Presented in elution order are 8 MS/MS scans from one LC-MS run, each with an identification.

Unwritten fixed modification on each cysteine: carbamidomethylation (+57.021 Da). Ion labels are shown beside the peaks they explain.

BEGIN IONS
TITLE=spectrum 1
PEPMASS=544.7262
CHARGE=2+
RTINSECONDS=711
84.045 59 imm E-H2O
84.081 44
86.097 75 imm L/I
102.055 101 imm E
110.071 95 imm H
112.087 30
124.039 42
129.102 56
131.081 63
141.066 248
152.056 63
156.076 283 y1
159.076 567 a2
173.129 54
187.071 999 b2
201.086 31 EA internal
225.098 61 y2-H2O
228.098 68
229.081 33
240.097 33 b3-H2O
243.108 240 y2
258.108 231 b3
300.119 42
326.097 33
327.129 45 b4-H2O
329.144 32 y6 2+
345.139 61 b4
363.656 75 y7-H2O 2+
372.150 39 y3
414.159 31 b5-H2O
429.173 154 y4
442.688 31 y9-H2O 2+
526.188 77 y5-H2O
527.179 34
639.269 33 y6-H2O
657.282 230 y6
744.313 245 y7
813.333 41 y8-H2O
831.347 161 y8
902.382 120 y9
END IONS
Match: GEASSLN[+0.9840]GESH (almost certain)

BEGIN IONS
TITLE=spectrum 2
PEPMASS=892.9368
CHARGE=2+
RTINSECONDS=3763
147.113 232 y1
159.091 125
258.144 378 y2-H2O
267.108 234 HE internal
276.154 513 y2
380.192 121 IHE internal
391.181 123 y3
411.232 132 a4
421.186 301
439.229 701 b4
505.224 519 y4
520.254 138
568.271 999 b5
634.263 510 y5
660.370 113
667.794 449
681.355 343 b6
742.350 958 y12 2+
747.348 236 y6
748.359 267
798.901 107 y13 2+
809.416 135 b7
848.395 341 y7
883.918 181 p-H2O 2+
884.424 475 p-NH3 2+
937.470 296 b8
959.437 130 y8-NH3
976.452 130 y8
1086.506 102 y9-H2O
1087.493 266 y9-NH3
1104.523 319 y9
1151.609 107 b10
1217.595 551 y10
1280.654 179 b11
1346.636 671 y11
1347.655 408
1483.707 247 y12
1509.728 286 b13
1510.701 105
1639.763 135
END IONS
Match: STIHELQQTLENDEK (almost certain)

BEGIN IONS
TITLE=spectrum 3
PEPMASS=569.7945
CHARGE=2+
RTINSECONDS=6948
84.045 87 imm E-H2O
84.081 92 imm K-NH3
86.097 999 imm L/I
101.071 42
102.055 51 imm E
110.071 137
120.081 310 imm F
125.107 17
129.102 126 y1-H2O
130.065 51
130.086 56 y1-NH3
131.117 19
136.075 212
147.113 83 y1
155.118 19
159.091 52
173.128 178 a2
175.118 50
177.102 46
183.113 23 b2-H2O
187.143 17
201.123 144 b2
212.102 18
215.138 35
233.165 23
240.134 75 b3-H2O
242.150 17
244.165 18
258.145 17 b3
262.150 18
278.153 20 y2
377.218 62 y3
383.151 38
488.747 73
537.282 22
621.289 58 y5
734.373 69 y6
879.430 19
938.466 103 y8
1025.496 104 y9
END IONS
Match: LSGFLDEVMK (almost certain)

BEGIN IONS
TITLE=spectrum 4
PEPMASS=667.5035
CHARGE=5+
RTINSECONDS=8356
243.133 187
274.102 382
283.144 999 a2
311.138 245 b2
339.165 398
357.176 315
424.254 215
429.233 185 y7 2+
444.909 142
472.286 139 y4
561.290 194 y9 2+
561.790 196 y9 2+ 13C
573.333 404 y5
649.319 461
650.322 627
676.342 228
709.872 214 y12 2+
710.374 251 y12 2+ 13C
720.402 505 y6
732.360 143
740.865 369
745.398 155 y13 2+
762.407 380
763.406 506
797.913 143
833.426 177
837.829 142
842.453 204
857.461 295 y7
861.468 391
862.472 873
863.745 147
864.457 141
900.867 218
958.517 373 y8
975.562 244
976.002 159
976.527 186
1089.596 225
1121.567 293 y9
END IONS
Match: YFCSGMDNDFHHYGLASPIYTHFTSPIR (highly likely)

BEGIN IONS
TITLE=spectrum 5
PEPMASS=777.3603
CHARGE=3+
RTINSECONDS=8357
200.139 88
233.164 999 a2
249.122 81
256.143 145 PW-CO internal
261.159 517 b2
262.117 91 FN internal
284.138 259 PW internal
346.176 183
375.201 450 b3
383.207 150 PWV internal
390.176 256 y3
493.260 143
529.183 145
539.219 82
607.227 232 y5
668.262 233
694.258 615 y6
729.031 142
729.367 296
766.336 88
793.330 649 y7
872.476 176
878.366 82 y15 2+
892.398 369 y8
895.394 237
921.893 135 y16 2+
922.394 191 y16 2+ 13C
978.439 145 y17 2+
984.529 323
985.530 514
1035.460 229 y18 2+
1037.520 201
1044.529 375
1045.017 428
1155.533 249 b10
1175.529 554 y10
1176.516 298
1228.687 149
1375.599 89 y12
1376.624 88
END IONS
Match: LFNISDQHAEPWVVSGCHSF (almost certain)

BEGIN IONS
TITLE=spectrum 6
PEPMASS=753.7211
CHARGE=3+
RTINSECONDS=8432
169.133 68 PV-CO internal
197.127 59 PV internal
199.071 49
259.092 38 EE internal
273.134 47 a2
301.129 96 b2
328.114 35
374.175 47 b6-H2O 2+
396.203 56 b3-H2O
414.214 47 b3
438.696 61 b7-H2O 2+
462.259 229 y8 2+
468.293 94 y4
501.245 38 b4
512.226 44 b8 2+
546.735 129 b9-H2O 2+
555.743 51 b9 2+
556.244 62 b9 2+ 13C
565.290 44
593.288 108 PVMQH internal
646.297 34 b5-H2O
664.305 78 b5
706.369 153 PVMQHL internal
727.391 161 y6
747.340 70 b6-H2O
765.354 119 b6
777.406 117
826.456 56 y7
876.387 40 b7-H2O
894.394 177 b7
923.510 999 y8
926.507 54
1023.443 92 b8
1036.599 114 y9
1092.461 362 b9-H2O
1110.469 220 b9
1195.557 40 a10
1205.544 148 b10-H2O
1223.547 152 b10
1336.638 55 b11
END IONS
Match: HYLSYTEESLLPVMQHLAK (almost certain)

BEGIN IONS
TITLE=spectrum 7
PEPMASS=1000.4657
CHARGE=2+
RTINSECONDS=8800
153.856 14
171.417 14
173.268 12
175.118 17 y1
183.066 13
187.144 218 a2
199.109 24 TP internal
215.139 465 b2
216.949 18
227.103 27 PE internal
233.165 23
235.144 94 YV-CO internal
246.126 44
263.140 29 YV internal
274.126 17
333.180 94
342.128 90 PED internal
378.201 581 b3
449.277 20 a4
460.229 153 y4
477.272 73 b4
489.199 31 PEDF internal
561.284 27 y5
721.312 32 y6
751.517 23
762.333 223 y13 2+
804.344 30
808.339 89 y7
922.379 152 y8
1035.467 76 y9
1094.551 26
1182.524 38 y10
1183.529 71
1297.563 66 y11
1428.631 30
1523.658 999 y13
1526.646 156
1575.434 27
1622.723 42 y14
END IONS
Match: TLYVPEDFLNSCTPGMR (almost certain)

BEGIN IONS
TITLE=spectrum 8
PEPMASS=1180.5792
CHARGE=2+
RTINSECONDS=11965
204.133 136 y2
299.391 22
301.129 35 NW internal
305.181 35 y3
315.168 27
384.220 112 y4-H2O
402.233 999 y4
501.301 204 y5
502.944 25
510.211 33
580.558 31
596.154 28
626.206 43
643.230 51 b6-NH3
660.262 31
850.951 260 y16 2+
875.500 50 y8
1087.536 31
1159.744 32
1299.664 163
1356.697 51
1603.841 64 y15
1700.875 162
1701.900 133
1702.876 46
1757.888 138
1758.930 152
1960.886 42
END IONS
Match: GNWNMGPPGGLQEFNFIVPTGK (highly likely)

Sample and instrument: Sample source (organism): Homo sapiens. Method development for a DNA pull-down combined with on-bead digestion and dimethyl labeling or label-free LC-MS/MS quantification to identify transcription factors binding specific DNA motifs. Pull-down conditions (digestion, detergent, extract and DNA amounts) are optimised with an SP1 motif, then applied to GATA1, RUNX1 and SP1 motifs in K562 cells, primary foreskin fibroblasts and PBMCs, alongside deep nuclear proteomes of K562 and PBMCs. Experimental condition: strain: K562; treatment: none (nuclear proteome); extract: nuclear extract, FASP digest; method: label-free, SAX fractionation; fraction: SAX pH 4. Acquired with HCD fragmentation.